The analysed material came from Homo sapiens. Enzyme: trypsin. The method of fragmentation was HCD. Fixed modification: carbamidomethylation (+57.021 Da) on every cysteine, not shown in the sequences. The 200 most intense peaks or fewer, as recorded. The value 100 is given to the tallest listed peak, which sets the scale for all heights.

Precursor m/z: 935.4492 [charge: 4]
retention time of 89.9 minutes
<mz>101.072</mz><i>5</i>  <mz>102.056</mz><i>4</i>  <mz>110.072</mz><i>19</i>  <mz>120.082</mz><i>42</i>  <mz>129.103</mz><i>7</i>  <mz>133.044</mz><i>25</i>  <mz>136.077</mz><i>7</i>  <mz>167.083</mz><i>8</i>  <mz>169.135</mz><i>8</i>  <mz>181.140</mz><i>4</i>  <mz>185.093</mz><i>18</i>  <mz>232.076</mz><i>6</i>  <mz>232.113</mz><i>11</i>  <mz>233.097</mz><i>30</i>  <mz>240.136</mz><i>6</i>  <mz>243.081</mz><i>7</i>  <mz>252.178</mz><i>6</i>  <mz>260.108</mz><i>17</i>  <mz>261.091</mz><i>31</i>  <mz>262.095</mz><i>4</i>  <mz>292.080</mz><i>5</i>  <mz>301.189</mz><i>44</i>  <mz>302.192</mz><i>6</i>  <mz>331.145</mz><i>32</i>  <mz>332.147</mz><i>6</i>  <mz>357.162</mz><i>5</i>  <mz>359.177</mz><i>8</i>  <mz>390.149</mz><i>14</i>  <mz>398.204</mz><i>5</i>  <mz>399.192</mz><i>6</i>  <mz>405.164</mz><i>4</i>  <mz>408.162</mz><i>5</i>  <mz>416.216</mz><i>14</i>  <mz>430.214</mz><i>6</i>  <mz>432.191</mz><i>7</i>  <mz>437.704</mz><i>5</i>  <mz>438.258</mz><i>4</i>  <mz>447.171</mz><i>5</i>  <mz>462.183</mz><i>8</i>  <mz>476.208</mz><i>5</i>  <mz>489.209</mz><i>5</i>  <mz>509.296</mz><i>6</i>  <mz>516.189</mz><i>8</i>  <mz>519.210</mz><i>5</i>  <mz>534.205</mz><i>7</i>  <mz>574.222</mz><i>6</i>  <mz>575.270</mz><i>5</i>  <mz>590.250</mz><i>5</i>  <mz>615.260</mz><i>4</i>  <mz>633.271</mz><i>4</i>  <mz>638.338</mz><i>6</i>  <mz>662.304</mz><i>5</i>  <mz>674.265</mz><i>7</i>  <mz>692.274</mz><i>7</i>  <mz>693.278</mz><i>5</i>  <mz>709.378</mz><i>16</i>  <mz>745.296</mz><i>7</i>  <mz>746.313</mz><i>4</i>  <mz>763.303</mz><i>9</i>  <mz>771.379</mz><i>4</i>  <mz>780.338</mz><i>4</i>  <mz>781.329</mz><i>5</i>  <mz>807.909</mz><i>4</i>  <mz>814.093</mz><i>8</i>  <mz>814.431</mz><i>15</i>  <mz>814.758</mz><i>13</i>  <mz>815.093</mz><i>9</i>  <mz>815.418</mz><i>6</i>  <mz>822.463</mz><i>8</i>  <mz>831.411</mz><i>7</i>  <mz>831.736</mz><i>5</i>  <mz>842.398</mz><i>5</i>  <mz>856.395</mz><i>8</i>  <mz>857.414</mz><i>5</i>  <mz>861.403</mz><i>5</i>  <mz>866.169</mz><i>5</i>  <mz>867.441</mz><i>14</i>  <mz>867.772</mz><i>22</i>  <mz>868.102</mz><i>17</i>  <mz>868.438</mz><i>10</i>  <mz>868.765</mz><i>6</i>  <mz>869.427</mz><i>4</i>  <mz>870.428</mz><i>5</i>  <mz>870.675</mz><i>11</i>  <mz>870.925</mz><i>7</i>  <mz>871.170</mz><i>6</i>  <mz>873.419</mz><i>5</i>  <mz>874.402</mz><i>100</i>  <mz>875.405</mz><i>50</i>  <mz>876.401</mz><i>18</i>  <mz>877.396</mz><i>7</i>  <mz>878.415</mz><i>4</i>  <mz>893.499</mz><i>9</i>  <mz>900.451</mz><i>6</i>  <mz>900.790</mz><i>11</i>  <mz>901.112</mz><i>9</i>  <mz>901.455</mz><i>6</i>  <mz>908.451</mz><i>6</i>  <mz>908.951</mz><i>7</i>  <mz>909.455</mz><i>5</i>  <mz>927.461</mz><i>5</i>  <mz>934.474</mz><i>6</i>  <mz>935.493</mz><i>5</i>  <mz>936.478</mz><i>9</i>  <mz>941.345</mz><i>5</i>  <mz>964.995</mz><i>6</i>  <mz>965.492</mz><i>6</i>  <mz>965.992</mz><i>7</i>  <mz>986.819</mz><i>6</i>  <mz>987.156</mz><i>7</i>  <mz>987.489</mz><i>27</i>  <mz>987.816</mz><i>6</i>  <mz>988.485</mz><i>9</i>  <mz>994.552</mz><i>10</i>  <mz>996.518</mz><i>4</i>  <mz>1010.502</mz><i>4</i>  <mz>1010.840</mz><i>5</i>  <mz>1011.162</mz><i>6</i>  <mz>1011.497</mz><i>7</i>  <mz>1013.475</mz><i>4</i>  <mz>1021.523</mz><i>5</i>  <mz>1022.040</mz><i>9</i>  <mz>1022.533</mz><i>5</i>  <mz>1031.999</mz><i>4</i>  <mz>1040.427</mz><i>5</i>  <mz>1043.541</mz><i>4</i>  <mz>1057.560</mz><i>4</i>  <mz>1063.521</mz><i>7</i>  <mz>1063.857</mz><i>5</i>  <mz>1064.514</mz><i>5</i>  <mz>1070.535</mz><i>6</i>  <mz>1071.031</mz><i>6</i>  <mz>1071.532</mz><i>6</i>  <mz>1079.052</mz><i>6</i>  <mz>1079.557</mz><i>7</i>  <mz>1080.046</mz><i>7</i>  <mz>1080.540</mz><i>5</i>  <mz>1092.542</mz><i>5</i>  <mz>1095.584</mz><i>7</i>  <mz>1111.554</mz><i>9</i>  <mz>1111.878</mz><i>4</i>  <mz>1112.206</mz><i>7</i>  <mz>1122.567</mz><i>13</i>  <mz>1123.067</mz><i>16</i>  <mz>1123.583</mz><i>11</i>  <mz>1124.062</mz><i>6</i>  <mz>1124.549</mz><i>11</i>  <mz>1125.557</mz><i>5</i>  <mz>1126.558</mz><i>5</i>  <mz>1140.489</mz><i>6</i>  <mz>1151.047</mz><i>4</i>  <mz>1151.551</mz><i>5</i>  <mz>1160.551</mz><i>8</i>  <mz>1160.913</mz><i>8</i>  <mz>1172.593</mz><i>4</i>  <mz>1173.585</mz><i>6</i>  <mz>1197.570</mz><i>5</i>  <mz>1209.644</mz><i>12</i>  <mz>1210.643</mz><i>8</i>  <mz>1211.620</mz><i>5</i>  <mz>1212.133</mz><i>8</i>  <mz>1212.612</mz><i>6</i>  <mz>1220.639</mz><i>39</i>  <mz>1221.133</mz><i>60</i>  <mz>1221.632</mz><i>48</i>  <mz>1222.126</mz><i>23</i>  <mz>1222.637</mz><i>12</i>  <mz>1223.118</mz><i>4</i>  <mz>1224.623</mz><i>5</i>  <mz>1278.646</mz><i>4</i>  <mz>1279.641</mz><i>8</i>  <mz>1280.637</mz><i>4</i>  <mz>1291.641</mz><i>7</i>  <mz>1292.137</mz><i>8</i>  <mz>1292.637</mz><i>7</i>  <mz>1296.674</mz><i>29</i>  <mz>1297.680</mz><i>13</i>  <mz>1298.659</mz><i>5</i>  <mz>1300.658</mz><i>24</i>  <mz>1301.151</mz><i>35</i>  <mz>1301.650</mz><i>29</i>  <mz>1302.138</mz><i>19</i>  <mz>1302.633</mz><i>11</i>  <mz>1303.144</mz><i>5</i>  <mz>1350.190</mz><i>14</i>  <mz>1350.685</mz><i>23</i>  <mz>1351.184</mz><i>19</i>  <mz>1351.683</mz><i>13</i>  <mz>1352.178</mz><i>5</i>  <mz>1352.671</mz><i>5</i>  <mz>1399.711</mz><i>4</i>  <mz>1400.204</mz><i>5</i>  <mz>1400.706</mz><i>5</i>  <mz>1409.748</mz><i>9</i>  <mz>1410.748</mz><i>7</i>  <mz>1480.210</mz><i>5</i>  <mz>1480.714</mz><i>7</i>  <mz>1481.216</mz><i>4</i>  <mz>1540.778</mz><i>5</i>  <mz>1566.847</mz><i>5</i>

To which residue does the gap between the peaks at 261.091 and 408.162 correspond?
They sit 147.071 apart, and that matches phenylalanine (F) (residue mass 147.068).

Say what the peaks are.
mz,ion
301.19,y3 +GPK
416.22,y4 +N(+0.98)
874.40,y8
437.70,y8²⁺
987.49,y9 +I
1124.55,y10 +H
908.45,y16²⁺
965.00,y17²⁺ +L
1021.52,y18²⁺ +I
1079.05,y19²⁺ +D
1122.57,y20²⁺ +S
1220.64,y22²⁺ +PV
814.09,y22³⁺
1300.66,y23²⁺ +C
867.44,y23³⁺
1350.19,y24²⁺ +V
900.45,y24³⁺
1399.71,y25²⁺ +V
986.82,y26³⁺ +C
1010.50,y27³⁺ +A
870.43,y32⁴⁺
261.09,b2 +EM
408.16,b3 +F
781.33,b8
941.35,b9 +C
1040.43,b10 +V
129.10,y1-H2O
398.20,y4-H2O
399.19,y4-NH3
856.40,y8-H2O
1070.54,y19-NH3²⁺
1211.62,y22-H2O²⁺
1291.64,y23-H2O²⁺
243.08,b2-H2O
390.15,b3-H2O
447.17,b4-H2O
534.21,b5-H2O
692.27,b7-H2O
763.30,b8-H2O
102.06,a1
233.10,a2
232.08,int(AC)
232.11,int(CV-CO)
260.11,int(CV)
331.15,int(ACV)
357.16,int(VCP)
359.18,int(CVV)
430.21,int(ACVV)
432.19,int(TACV)
519.21,int(CVVC)
574.22,int(PTMEN(+0.98))
110.07,imm(H)
120.08,imm(F)
133.04,imm(C(cam))
136.08,imm(Y)
262.10,b2 13C
302.19,y3 13C
332.15,int(ACV) 13C
693.28,b7-H2O 13C
814.43,y22³⁺ 13C
814.76,y22³⁺ 13C2
815.09,y22³⁺ 13C3
867.77,y23³⁺ 13C
868.10,y23³⁺ 13C2
868.44,y23³⁺ 13C3
870.68,y32⁴⁺ 13C
870.93,y32⁴⁺ 13C2
871.17,y32⁴⁺ 13C3
875.41,y8 13C
876.40,y8 13C2
900.79,y24³⁺ 13C
908.95,y16²⁺ 13C
909.46,y16²⁺ 13C2
965.49,y17²⁺ 13C
965.99,y17²⁺ 13C2
987.16,y26³⁺ 13C
988.49,y9 13C
1010.84,y27³⁺ 13C
1071.03,y19-NH3²⁺ 13C
1071.53,y19-NH3²⁺ 13C2
1079.56,y19²⁺ 13C
1123.07,y20²⁺ 13C
1125.56,y10 13C
1126.56,y10 13C2
1221.13,y22²⁺ 13C
1221.63,y22²⁺ 13C2
1222.13,y22²⁺ 13C3
1292.14,y23-H2O²⁺ 13C
1292.64,y23-H2O²⁺ 13C2
1301.15,y23²⁺ 13C
1301.65,y23²⁺ 13C2
1350.69,y24²⁺ 13C
1351.18,y24²⁺ 13C2
1351.68,y24²⁺ 13C3
1400.20,y25²⁺ 13C
1400.71,y25²⁺ 13C2

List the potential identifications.
EMFGSGTACVVCPVSDILYKGETIHIPTMEN(+0.98)GPK [0.99]